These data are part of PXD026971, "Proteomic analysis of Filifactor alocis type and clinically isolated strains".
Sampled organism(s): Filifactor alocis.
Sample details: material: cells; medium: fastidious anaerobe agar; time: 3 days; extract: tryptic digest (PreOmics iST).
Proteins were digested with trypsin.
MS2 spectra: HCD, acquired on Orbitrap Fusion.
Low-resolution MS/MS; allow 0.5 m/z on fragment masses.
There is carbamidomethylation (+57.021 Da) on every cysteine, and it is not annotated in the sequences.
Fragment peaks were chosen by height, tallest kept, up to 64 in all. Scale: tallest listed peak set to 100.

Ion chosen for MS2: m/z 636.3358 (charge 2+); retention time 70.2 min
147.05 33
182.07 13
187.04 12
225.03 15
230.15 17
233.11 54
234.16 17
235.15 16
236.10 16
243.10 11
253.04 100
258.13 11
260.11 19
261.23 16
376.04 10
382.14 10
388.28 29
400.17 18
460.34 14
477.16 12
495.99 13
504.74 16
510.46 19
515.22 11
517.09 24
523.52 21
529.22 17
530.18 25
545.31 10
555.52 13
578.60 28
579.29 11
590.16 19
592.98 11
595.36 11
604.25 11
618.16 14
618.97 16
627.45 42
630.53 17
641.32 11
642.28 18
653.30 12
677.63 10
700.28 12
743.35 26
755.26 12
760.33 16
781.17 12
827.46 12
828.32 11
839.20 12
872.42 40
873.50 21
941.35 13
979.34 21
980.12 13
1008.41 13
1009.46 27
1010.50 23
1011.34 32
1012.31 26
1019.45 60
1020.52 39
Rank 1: DHFEILEGALK, 0.99
Modified residues: none; Formula: C58H90N14O18; Precursor mass error: +1.0 ppm; Backbone bonds with an ion: 9 of 10; Protein: CoA-substrate-specific enzyme activase (HMPREF0389_01193, D6GSV6); Organism: Filifactor alocis; Neutral mass: 1270.657 Da; Order not shown by the fragments: D1-H2
Annotation:
147.05 y1
225.03 a2
243.10 y2-17
253.04 b2
260.11 y2
382.14 b3-18
388.28 y4
400.17 b3
510.46 y9^2+
517.09 y5
529.22 b4
627.45 p-18^2+
642.28 b5
743.35 y7
755.26 b6
872.42 y8
873.50 y8 isotope
941.35 b8
1019.45 y9
1020.52 y9 isotope